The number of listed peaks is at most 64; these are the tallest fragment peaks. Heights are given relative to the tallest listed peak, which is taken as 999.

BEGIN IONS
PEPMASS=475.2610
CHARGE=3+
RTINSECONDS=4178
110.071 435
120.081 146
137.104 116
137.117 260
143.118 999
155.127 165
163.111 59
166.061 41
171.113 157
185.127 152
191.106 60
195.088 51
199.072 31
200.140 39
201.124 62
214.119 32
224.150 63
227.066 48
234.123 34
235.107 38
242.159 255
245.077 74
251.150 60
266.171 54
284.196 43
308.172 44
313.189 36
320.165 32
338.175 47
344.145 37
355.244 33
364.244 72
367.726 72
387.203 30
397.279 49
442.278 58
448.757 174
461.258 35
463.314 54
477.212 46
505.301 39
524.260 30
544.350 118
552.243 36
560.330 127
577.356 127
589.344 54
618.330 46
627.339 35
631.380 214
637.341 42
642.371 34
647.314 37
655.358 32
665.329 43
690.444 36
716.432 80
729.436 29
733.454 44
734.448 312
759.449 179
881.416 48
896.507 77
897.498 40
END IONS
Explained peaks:
- y1 +K[Label:13C(6)15N(2)], 155.127
- y2 +S, 242.159
- y3 +L, 355.244
- y4 +S, 442.278
- y5 +F, 589.344
- y7 +GL, 759.449
- y8 +H, 896.507
- y8(2+), 448.757
- y9(2+) +I, 505.301
- y11(2+) +ED, 627.339
- b2 +AV, 171.113
- b6, 665.329
- y1-H2O, 137.117
- y2-H2O, 224.150
- y11-H2O(2+), 618.330
- b6-H2O, 647.314
- a2, 143.118
- int. HG, 195.088
- int. SL, 201.124
- int. ED-H2O, 227.066
- int. FS, 235.107
- int. ED, 245.077
- int. IH, 251.150
- int. IHG, 308.172
- int. VED, 344.145
- imm. H, 110.071
- imm. F, 120.081
Candidate: AVEDIHGLFSLSK[Label:13C(6)15N(2)] 99%
PTMs: a heavy SILAC label on K13 | Monoisotopic mass: 1422.7598 Da | Mass error: +0.9 ppm | Source protein: Eukaryotic translation initiation factor 3 subunit A (EIF3A, Q14152) | Protein positions: 252-264 | Species: Homo sapiens | Order not fixed by the main ion series: A1-V2, E3-D4, G7-L8

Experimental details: In terms of species, the sample is from Homo sapiens. Experimental condition: strain: HEK293; material: cells; extract: streptavidin pulldown; silac mix: light naive cells vs heavy SBP-tagged eIF4A1-expressing cells. Proteins were cut into peptides with trypsin. The instrument used was Q Exactive.